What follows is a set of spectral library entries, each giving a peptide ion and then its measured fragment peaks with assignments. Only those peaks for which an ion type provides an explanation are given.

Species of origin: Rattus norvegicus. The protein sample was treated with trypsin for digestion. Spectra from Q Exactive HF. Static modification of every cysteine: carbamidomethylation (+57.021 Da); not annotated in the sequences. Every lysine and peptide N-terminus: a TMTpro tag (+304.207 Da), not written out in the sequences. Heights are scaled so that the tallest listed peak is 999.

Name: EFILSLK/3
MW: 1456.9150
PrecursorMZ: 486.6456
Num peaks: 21
120.081 110 immonium F
173.128 176 internal LS-CO
183.113 28 internal LS-H2O
201.123 44 internal LS
305.214 56 tag ion
406.262 27 a1
434.257 354 b1
451.320 718 y1
553.330 128 a2
564.404 245 y2
581.325 999 b2
633.425 28 y3-H2O
651.436 394 y3
666.414 176 a3
694.409 780 b3
746.509 20 y4-H2O
764.520 79 y4
779.498 14 a4
807.493 113 b4
876.514 135 b5-H2O
894.525 44 b5
Confidence in the match: confident